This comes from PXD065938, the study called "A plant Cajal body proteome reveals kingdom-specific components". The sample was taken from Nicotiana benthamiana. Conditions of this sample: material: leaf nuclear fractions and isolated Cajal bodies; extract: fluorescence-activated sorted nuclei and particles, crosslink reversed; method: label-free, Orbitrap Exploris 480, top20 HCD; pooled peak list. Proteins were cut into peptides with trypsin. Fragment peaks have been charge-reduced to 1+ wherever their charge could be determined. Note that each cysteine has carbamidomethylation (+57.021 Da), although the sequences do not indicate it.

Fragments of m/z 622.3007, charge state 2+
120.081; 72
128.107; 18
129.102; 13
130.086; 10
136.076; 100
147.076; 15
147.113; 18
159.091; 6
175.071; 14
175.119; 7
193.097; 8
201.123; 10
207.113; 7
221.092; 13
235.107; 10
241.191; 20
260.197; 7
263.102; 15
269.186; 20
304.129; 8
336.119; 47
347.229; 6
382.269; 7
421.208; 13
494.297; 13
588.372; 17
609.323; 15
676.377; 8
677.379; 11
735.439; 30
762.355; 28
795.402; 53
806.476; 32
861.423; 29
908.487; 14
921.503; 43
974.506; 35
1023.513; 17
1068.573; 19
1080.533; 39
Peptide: YGDIWDFTVK
Assignment confidence: very strong, 99%
Chemical formula: C60H82N12O17
Calculated mass: 1242.5921 Da
Error: -4.2 ppm
Share of listed intensity explained: 55%
Cleavages seen: 8 of 9
Order not shown by the fragments: T8-V9
Annotated peaks: {"120.08": "Imm-F", "129.10": "y1-H2O", "130.09": "y1-NH3", "136.08": "Imm-Y", "147.11": "y1", "159.09": "Imm-W", "193.10": "a2", "201.12": "int. TV", "221.09": "b2", "235.11": "int. DF-CO", "263.10": "int. DF", "336.12": "b3", "347.23": "y3", "494.30": "y4", "609.32": "y5", "795.40": "y6", "908.49": "y7", "1023.51": "y8", "1080.53": "y9"}